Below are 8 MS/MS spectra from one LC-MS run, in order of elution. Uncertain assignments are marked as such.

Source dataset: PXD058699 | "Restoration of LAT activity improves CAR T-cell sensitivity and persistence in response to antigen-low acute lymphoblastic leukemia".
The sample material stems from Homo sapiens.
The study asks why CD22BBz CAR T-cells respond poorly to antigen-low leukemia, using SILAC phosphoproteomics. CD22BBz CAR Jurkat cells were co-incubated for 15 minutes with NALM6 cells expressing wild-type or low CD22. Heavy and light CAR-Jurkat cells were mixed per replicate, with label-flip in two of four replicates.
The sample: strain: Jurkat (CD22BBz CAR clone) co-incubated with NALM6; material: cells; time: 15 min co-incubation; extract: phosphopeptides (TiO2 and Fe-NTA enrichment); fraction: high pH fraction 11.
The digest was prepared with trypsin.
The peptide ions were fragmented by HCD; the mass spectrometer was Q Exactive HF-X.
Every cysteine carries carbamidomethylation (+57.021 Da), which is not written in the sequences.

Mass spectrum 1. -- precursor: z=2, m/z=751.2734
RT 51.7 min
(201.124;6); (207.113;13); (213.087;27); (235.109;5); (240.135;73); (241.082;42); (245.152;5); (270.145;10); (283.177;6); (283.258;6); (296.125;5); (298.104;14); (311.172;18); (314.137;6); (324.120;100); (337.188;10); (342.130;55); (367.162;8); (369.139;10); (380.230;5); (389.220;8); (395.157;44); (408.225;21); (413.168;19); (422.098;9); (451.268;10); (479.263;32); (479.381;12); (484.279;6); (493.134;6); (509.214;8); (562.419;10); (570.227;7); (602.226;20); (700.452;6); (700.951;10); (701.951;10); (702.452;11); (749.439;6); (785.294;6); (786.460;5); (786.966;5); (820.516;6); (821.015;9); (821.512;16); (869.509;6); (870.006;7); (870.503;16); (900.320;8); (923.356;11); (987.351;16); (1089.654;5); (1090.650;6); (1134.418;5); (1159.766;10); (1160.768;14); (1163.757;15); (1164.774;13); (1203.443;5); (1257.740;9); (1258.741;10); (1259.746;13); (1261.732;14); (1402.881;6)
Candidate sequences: {"SLS(ph)FSDEM(ox)SSCR": "85%", "S(ph)LSFSDEM(ox)SSCR": "5%"}
The peaks do not settle the modification site.
Bond coverage: 6 of 11; Neutral mass: 1500.532 Da; Order not shown by the fragments: S1-L2, E7-M8, S9-R12
Assigned peaks (top candidate):
(201.124;6) <b2>; (207.113;13) <?>; (213.087;27) <?>; (235.109;5) <?>; (240.135;73) <?>; (241.082;42) <?>; (245.152;5) <?>; (270.145;10) <b3-H3PO4>; (283.177;6) <?>; (283.258;6) <?>; (296.125;5) <?>; (298.104;14) <?>; (311.172;18) <?>; (314.137;6) <?>; (324.120;100) <?>; (337.188;10) <?>; (342.130;55) <?>; (367.162;8) <?>; (369.139;10) <?>; (380.230;5) <?>; (389.220;8) <?>; (395.157;44) <?>; (408.225;21) <?>; (413.168;19) <?>; (422.098;9) <?>; (451.268;10) <?>; (479.263;32) <?>; (479.381;12) <?>; (484.279;6) <?>; (493.134;6) <?>; (509.214;8) <y4>; (562.419;10) <?>; (570.227;7) <?>; (602.226;20) <b5>; (700.452;6) <?>; (700.951;10) <?>; (701.951;10) <?>; (702.452;11) <?>; (749.439;6) <?>; (785.294;6) <y6>; (786.460;5) <?>; (786.966;5) <?>; (820.516;6) <?>; (821.015;9) <?>; (821.512;16) <?>; (869.509;6) <?>; (870.006;7) <?>; (870.503;16) <?>; (900.320;8) <y7>; (923.356;11) <y8-CH4SO>; (987.351;16) <y8>; (1089.654;5) <?>; (1090.650;6) <?>; (1134.418;5) <y9>; (1159.766;10) <?>; (1160.768;14) <?>; (1163.757;15) <?>; (1164.774;13) <?>; (1203.443;5) <y10-H3PO4>; (1257.740;9) <?>; (1258.741;10) <?>; (1259.746;13) <?>; (1261.732;14) <?>; (1402.881;6) <?>

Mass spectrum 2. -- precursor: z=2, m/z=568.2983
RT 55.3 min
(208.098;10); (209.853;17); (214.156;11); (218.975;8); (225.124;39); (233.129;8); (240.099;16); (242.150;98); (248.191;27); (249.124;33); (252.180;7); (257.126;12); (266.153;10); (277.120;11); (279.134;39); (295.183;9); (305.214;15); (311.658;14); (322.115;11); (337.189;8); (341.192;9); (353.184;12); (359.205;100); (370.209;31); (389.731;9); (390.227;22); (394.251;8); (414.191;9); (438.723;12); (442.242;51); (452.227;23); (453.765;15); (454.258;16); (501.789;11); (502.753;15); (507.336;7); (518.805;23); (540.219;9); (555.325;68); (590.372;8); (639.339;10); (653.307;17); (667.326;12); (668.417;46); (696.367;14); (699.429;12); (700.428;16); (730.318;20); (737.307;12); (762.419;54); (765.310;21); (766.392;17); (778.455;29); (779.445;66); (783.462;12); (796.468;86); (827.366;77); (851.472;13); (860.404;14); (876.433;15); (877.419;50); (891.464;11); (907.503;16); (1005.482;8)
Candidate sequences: {"LQQLLT(ph)PSR": "98%"}
Bond coverage: 5 of 8; Neutral mass: 1134.582 Da; Order not shown by the fragments: L1-Q2, P7-R9
Assigned peaks:
(208.098;10) <?>; (209.853;17) <?>; (214.156;11) <a2>; (218.975;8) <?>; (225.124;39) <b2-NH3>; (233.129;8) <?>; (240.099;16) <?>; (242.150;98) <b2>; (248.191;27) <?>; (249.124;33) <?>; (252.180;7) <?>; (257.126;12) <internal QQ>; (266.153;10) <?>; (277.120;11) <?>; (279.134;39) <?>; (295.183;9) <?>; (305.214;15) <?>; (311.658;14) <?>; (322.115;11) <?>; (337.189;8) <?>; (341.192;9) <y3-H2O>; (353.184;12) <b3-NH3>; (359.205;100) <y3>; (370.209;31) <b3>; (389.731;9) <?>; (390.227;22) <?>; (394.251;8) <?>; (414.191;9) <?>; (438.723;12) <y7-H2O^2>; (442.242;51) <y4-H3PO4>; (452.227;23) <?>; (453.765;15) <?>; (454.258;16) <?>; (501.789;11) <?>; (502.753;15) <y8-H2O^2>; (507.336;7) <?>; (518.805;23) <?>; (540.219;9) <y4>; (555.325;68) <y5-H3PO4>; (590.372;8) <?>; (639.339;10) <?>; (653.307;17) <y5>; (667.326;12) <?>; (668.417;46) <y6-H3PO4>; (696.367;14) <?>; (699.429;12) <?>; (700.428;16) <?>; (730.318;20) <?>; (737.307;12) <?>; (762.419;54) <?>; (765.310;21) <?>; (766.392;17) <y6>; (778.455;29) <?>; (779.445;66) <?>; (783.462;12) <?>; (796.468;86) <y7-H3PO4>; (827.366;77) <?>; (851.472;13) <?>; (860.404;14) <?>; (876.433;15) <y7-H2O>; (877.419;50) <y7-NH3>; (891.464;11) <?>; (907.503;16) <?>; (1005.482;8) <y8-NH3>

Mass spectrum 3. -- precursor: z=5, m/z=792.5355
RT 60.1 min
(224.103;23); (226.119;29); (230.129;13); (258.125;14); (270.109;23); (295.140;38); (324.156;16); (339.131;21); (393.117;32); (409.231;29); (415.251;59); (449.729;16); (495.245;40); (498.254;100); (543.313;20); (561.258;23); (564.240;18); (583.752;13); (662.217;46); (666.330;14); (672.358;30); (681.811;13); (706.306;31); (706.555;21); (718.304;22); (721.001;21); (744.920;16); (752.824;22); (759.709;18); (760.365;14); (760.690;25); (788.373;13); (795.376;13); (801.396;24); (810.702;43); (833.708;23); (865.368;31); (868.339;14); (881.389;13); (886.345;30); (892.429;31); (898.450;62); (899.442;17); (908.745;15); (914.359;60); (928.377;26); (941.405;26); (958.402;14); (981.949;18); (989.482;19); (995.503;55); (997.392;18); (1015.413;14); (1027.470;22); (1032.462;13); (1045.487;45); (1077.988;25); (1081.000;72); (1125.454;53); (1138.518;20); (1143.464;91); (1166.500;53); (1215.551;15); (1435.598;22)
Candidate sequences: {"WAPHS(ph)PTASQPQS(ph)PGDPTSLEEHGGEEPPEEQPHR": "85%"}
Bond coverage: 10 of 34; Neutral mass: 3957.641 Da; Order not shown by the fragments: W1-A2, P3-A8, P11-D16, P17-E27, E31-Q32, P33-R35
Assigned peaks:
(224.103;23) <?>; (226.119;29) <?>; (230.129;13) <a2>; (258.125;14) <b2>; (270.109;23) <internal PGD>; (295.140;38) <?>; (324.156;16) <internal EPP>; (339.131;21) <?>; (393.117;32) <internal PQS(ph)>; (409.231;29) <y3>; (415.251;59) <?>; (449.729;16) <?>; (495.245;40) <y8^2>; (498.254;100) <?>; (543.313;20) <?>; (561.258;23) <b5-H3PO4>; (564.240;18) <?>; (583.752;13) <?>; (662.217;46) <internal PQS(ph)PGD>; (666.330;14) <y5>; (672.358;30) <?>; (681.811;13) <?>; (706.306;31) <?>; (706.555;21) <?>; (718.304;22) <?>; (721.001;21) <?>; (744.920;16) <?>; (752.824;22) <?>; (759.709;18) <?>; (760.365;14) <?>; (760.690;25) <?>; (788.373;13) <?>; (795.376;13) <y6>; (801.396;24) <?>; (810.702;43) <?>; (833.708;23) <?>; (865.368;31) <?>; (868.339;14) <?>; (881.389;13) <?>; (886.345;30) <?>; (892.429;31) <y7>; (898.450;62) <?>; (899.442;17) <?>; (908.745;15) <?>; (914.359;60) <?>; (928.377;26) <b8>; (941.405;26) <?>; (958.402;14) <?>; (981.949;18) <?>; (989.482;19) <y8>; (995.503;55) <?>; (997.392;18) <b9-H2O>; (1015.413;14) <b9>; (1027.470;22) <?>; (1032.462;13) <?>; (1045.487;45) <b10-H3PO4>; (1077.988;25) <y19^2>; (1081.000;72) <?>; (1125.454;53) <b10-H2O>; (1138.518;20) <?>; (1143.464;91) <b10>; (1166.500;53) <?>; (1215.551;15) <?>; (1435.598;22) <?>

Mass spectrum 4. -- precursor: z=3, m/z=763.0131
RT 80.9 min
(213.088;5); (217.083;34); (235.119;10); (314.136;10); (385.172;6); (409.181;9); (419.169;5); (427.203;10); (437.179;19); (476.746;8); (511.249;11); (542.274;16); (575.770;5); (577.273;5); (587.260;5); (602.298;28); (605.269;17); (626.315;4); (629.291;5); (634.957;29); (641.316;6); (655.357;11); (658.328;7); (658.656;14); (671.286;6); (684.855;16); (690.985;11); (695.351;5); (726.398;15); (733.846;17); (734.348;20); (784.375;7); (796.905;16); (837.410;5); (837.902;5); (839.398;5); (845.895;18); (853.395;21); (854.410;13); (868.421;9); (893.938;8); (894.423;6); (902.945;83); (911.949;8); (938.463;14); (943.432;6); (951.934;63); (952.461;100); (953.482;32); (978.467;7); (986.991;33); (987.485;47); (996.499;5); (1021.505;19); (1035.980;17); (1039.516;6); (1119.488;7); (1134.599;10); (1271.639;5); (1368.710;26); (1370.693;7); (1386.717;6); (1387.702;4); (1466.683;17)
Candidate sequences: {"SEPAPDSHPHLS(ph)PEALGYFR": "99%"}
Bond coverage: 10 of 19; Neutral mass: 2286.017 Da; Order not shown by the fragments: S1-E2, P5-D6, S7-H8, P9-L11, P13-E14, G17-R20
Assigned peaks:
(213.088;5) <internal PD>; (217.083;34) <b2>; (235.119;10) <internal HP>; (314.136;10) <b3>; (385.172;6) <b4>; (409.181;9) <?>; (419.169;5) <?>; (427.203;10) <?>; (437.179;19) <internal PDSH>; (476.746;8) <y8^2>; (511.249;11) <?>; (542.274;16) <y4>; (575.770;5) <b11-H2O^2>; (577.273;5) <?>; (587.260;5) <?>; (602.298;28) <?>; (605.269;17) <internal PAPDSH>; (626.315;4) <?>; (629.291;5) <?>; (634.957;29) <?>; (641.316;6) <?>; (655.357;11) <y5>; (658.328;7) <?>; (658.656;14) <?>; (671.286;6) <?>; (684.855;16) <y12-H3PO4^2>; (690.985;11) <y18^3>; (695.351;5) <?>; (726.398;15) <y6>; (733.846;17) <y12^2>; (734.348;20) <y12^2 isotope>; (784.375;7) <?>; (796.905;16) <y14-H3PO4^2>; (837.410;5) <?>; (837.902;5) <?>; (839.398;5) <?>; (845.895;18) <y14^2>; (853.395;21) <?>; (854.410;13) <y15-H3PO4^2>; (868.421;9) <?>; (893.938;8) <?>; (894.423;6) <?>; (902.945;83) <y16-H3PO4^2>; (911.949;8) <?>; (938.463;14) <y17-H3PO4^2>; (943.432;6) <?>; (951.934;63) <y16^2>; (952.461;100) <?>; (953.482;32) <?>; (978.467;7) <?>; (986.991;33) <y18-H3PO4^2>; (987.485;47) <y18-H3PO4^2 isotope>; (996.499;5) <?>; (1021.505;19) <y9-H3PO4>; (1035.980;17) <y18^2>; (1039.516;6) <?>; (1119.488;7) <y9>; (1134.599;10) <y10-H3PO4>; (1271.639;5) <?>; (1368.710;26) <y12-H3PO4>; (1370.693;7) <?>; (1386.717;6) <?>; (1387.702;4) <?>; (1466.683;17) <y12>

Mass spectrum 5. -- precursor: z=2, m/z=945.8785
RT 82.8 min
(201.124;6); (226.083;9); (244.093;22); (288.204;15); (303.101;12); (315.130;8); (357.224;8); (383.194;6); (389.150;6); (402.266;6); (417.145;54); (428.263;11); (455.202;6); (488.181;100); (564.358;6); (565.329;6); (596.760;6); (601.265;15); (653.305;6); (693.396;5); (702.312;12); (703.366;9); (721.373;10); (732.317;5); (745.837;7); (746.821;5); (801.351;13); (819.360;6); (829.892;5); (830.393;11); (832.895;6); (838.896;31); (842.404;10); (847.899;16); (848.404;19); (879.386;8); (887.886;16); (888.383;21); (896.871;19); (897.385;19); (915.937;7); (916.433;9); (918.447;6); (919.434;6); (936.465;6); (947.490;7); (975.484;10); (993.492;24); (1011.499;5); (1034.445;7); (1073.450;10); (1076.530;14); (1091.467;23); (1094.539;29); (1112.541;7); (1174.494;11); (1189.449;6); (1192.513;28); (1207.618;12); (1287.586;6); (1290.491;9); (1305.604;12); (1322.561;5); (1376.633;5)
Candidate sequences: {"(ac)-MENALTGSQSS(ph)HAS(ph)LR": "85%", "(ac)-MENALTGSQS(ph)SHAS(ph)LR": "10%"}
The peaks do not settle the modification site.
Bond coverage: 7 of 15; Neutral mass: 1889.742 Da; Order not shown by the fragments: M1-E2, G7-A13, L15-R16
Assigned peaks (top candidate):
(201.124;6) <?>; (226.083;9) <internal EN-H2O>; (244.093;22) <internal EN>; (288.204;15) <y2>; (303.101;12) <b2>; (315.130;8) <internal ENA>; (357.224;8) <y3-H3PO4>; (383.194;6) <?>; (389.150;6) <a3>; (402.266;6) <?>; (417.145;54) <b3>; (428.263;11) <y4-H3PO4>; (455.202;6) <y3>; (488.181;100) <b4>; (564.358;6) <?>; (565.329;6) <?>; (596.760;6) <y11-H3PO4^2>; (601.265;15) <b5>; (653.305;6) <y12-H3PO4^2>; (693.396;5) <?>; (702.312;12) <b6>; (703.366;9) <?>; (721.373;10) <?>; (732.317;5) <y6-H3PO4>; (745.837;7) <y14-H3PO4^2>; (746.821;5) <?>; (801.351;13) <?>; (819.360;6) <y7-H3PO4>; (829.892;5) <?>; (830.393;11) <?>; (832.895;6) <?>; (838.896;31) <?>; (842.404;10) <?>; (847.899;16) <?>; (848.404;19) <?>; (879.386;8) <?>; (887.886;16) <?>; (888.383;21) <?>; (896.871;19) <?>; (897.385;19) <?>; (915.937;7) <?>; (916.433;9) <?>; (918.447;6) <?>; (919.434;6) <?>; (936.465;6) <?>; (947.490;7) <?>; (975.484;10) <?>; (993.492;24) <?>; (1011.499;5) <?>; (1034.445;7) <y9-H3PO4>; (1073.450;10) <?>; (1076.530;14) <?>; (1091.467;23) <y10-H3PO4>; (1094.539;29) <?>; (1112.541;7) <?>; (1174.494;11) <?>; (1189.449;6) <y10>; (1192.513;28) <y11-H3PO4>; (1207.618;12) <?>; (1287.586;6) <?>; (1290.491;9) <y11>; (1305.604;12) <y12-H3PO4>; (1322.561;5) <?>; (1376.633;5) <y13-H3PO4>

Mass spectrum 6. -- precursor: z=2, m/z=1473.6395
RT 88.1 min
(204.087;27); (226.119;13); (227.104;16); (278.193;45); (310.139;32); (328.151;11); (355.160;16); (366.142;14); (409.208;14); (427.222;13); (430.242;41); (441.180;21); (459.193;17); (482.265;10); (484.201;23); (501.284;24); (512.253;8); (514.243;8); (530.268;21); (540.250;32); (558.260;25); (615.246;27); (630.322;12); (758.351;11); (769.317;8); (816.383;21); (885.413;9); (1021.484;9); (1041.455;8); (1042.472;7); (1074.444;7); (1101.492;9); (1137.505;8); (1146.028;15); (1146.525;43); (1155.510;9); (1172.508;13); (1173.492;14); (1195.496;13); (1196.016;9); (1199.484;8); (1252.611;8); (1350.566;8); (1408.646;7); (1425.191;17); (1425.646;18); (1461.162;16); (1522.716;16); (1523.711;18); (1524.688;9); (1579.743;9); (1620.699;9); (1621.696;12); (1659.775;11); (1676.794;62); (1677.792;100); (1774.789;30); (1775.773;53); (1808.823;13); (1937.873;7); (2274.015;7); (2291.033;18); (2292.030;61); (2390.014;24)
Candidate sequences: {"MPETVPQEEMPGPPLNSES(ph)GEEAPTGR": "90%", "MPETVPQEEMPGPPLNS(ph)ESGEEAPTGR": "10%"}
The peaks do not settle the modification site.
Bond coverage: 9 of 26; Neutral mass: 2945.264 Da; Order not shown by the fragments: M1-T4, P6-E9, P11-G12, P13-S19, G20-E21, P24-R27
Assigned peaks (top candidate):
(204.087;27) <?>; (226.119;13) <?>; (227.104;16) <?>; (278.193;45) <?>; (310.139;32) <internal PET-H2O>; (328.151;11) <internal PET>; (355.160;16) <internal PQE>; (366.142;14) <?>; (409.208;14) <?>; (427.222;13) <internal PETV>; (430.242;41) <y4>; (441.180;21) <b4-H2O>; (459.193;17) <b4>; (482.265;10) <?>; (484.201;23) <?>; (501.284;24) <y5>; (512.253;8) <?>; (514.243;8) <?>; (530.268;21) <a5>; (540.250;32) <b5-H2O>; (558.260;25) <b5>; (615.246;27) <internal PQEEM>; (630.322;12) <y6>; (758.351;11) <?>; (769.317;8) <?>; (816.383;21) <y8>; (885.413;9) <y9-H3PO4>; (1021.484;9) <?>; (1041.455;8) <b9>; (1042.472;7) <?>; (1074.444;7) <?>; (1101.492;9) <y11-H3PO4>; (1137.505;8) <?>; (1146.028;15) <y22-H3PO4^2>; (1146.525;43) <?>; (1155.510;9) <?>; (1172.508;13) <b10>; (1173.492;14) <?>; (1195.496;13) <?>; (1196.016;9) <?>; (1199.484;8) <?>; (1252.611;8) <?>; (1350.566;8) <y25-H2O^2>; (1408.646;7) <?>; (1425.191;17) <?>; (1425.646;18) <y14-H3PO4>; (1461.162;16) <?>; (1522.716;16) <y15-H3PO4>; (1523.711;18) <y15-H3PO4 isotope>; (1524.688;9) <?>; (1579.743;9) <y16-H3PO4>; (1620.699;9) <y15>; (1621.696;12) <y15 isotope>; (1659.775;11) <?>; (1676.794;62) <y17-H3PO4>; (1677.792;100) <y17-H3PO4 isotope>; (1774.789;30) <y17>; (1775.773;53) <?>; (1808.823;13) <?>; (1937.873;7) <?>; (2274.015;7) <?>; (2291.033;18) <y22-H3PO4>; (2292.030;61) <?>; (2390.014;24) <?>

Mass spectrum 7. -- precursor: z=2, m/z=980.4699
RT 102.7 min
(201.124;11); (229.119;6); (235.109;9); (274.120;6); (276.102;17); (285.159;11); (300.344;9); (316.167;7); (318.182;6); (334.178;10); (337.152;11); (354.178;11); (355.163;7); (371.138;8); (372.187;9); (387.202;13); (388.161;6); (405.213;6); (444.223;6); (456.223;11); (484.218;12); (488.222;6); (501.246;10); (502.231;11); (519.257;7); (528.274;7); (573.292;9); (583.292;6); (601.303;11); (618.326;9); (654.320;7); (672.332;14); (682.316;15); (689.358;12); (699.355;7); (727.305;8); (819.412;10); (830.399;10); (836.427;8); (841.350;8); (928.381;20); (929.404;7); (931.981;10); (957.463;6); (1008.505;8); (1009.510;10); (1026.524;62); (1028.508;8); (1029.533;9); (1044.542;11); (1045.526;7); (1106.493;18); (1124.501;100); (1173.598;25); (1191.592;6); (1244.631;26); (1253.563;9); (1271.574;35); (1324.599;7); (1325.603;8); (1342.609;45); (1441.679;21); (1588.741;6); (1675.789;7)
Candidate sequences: {"GNISFVAFPVSNTNS(ph)PTK": "55%", "GNISFVAFPVSNTNSPT(ph)K": "40%"}
The peaks do not settle the modification site.
Neutral mass: 1958.925 Da
Assigned peaks (top candidate):
(201.124;11) <internal IS>; (229.119;6) <?>; (235.109;9) <internal SF>; (274.120;6) <?>; (276.102;17) <?>; (285.159;11) <b3>; (300.344;9) <?>; (316.167;7) <internal AFP>; (318.182;6) <internal FVA>; (334.178;10) <internal SFV>; (337.152;11) <?>; (354.178;11) <b4-H2O>; (355.163;7) <b4-NH3>; (371.138;8) <?>; (372.187;9) <b4>; (387.202;13) <?>; (388.161;6) <?>; (405.213;6) <internal SFVA>; (444.223;6) <?>; (456.223;11) <?>; (484.218;12) <?>; (488.222;6) <?>; (501.246;10) <b5-H2O>; (502.231;11) <b5-NH3>; (519.257;7) <b5>; (528.274;7) <y5-H3PO4>; (573.292;9) <?>; (583.292;6) <?>; (601.303;11) <b6-NH3>; (618.326;9) <b6>; (654.320;7) <?>; (672.332;14) <b7-NH3>; (682.316;15) <?>; (689.358;12) <b7>; (699.355;7) <?>; (727.305;8) <y6>; (819.412;10) <b8-NH3>; (830.399;10) <y8-H3PO4>; (836.427;8) <b8>; (841.350;8) <y7>; (928.381;20) <y8>; (929.404;7) <?>; (931.981;10) <?>; (957.463;6) <?>; (1008.505;8) <?>; (1009.510;10) <?>; (1026.524;62) <y10-H3PO4>; (1028.508;8) <?>; (1029.533;9) <?>; (1044.542;11) <?>; (1045.526;7) <?>; (1106.493;18) <y10-H2O>; (1124.501;100) <y10>; (1173.598;25) <y11-H3PO4>; (1191.592;6) <?>; (1244.631;26) <y12-H3PO4>; (1253.563;9) <y11-H2O>; (1271.574;35) <y11>; (1324.599;7) <y12-H2O>; (1325.603;8) <y12-H2O isotope>; (1342.609;45) <y12>; (1441.679;21) <y13>; (1588.741;6) <y14>; (1675.789;7) <y15>

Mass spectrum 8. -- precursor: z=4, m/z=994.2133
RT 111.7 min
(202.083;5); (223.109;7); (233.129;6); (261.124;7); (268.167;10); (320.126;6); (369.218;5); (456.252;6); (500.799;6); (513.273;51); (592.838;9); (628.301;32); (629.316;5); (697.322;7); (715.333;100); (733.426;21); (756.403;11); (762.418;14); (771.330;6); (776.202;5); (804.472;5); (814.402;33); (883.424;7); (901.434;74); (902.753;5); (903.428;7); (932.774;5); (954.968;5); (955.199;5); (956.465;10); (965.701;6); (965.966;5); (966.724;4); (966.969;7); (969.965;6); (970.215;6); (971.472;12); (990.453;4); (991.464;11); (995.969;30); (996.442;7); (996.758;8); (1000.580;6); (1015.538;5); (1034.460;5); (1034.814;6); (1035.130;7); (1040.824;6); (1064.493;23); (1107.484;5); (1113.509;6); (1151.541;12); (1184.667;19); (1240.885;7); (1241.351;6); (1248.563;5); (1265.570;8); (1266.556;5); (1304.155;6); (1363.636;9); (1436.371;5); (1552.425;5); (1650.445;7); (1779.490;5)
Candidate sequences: {"YPLGDGCSTLLADVLQTHNAAFQEHGAPSS(ph)PGTAPASR": "50%", "YPLGDGCSTLLADVLQTHNAAFQEHGAPS(ph)SPGTAPASR": "10%"}
The peaks do not settle the modification site.
Neutral mass: 3972.824 Da
Assigned peaks (top candidate):
(202.083;5) <?>; (223.109;7) <?>; (233.129;6) <a2>; (261.124;7) <b2>; (268.167;10) <?>; (320.126;6) <?>; (369.218;5) <?>; (456.252;6) <?>; (500.799;6) <?>; (513.273;51) <?>; (592.838;9) <?>; (628.301;32) <?>; (629.316;5) <?>; (697.322;7) <?>; (715.333;100) <?>; (733.426;21) <?>; (756.403;11) <y8>; (762.418;14) <?>; (771.330;6) <?>; (776.202;5) <?>; (804.472;5) <?>; (814.402;33) <?>; (883.424;7) <?>; (901.434;74) <?>; (902.753;5) <?>; (903.428;7) <?>; (932.774;5) <b26^3>; (954.968;5) <?>; (955.199;5) <?>; (956.465;10) <b27^3>; (965.701;6) <?>; (965.966;5) <?>; (966.724;4) <?>; (966.969;7) <?>; (969.965;6) <?>; (970.215;6) <?>; (971.472;12) <b18^2>; (990.453;4) <?>; (991.464;11) <?>; (995.969;30) <?>; (996.442;7) <?>; (996.758;8) <?>; (1000.580;6) <?>; (1015.538;5) <?>; (1034.460;5) <?>; (1034.814;6) <?>; (1035.130;7) <?>; (1040.824;6) <?>; (1064.493;23) <b10>; (1107.484;5) <y11>; (1113.509;6) <?>; (1151.541;12) <?>; (1184.667;19) <?>; (1240.885;7) <?>; (1241.351;6) <?>; (1248.563;5) <?>; (1265.570;8) <?>; (1266.556;5) <?>; (1304.155;6) <?>; (1363.636;9) <b13>; (1436.371;5) <?>; (1552.425;5) <?>; (1650.445;7) <?>; (1779.490;5) <?>